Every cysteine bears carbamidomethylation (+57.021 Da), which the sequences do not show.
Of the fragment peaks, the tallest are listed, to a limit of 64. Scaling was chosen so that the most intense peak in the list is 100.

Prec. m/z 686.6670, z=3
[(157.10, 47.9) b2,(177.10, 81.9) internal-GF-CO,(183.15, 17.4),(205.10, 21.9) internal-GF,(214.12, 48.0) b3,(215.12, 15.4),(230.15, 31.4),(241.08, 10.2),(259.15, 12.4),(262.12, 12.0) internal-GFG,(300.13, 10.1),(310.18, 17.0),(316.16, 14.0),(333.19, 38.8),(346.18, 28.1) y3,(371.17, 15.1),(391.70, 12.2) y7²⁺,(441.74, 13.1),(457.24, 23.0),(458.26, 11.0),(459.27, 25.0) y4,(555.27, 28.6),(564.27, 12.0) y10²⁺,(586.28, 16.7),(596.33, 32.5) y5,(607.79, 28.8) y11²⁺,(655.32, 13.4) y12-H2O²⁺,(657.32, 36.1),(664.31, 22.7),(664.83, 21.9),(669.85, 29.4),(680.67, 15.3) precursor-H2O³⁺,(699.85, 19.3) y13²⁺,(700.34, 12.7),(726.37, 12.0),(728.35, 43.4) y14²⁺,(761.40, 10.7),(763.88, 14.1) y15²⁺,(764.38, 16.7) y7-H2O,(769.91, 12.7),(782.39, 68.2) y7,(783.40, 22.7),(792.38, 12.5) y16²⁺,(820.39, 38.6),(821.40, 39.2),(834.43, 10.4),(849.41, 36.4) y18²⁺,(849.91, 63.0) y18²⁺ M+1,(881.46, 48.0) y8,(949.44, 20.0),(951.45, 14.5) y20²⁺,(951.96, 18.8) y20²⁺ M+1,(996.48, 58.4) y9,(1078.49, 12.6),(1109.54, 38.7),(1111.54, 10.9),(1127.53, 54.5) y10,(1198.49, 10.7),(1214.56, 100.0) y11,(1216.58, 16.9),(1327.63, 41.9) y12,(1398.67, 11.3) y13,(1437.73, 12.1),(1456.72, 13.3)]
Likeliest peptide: GVGFGGGAGALSMDVGEHLGNR, probability 0.99
PTMs: none | Chemical formula: C86H136N28O29S | Theoretical neutral mass: 2056.9749 Da | Intensity explained: 60% | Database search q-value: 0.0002 | Measured neutral mass: 2056.979 Da | Order not shown by the fragments: G1-V2, G16-E17, G20-R22

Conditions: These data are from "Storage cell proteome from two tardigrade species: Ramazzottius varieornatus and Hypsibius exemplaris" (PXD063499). The study's record names Ramazzottius varieornatus and Hypsibius exemplaris. The sample: material: storage cells; treatment: starved 48 h. Digestion of the proteins employed trypsin. Mass spectrometer Orbitrap Exploris 480, fragmentation HCD.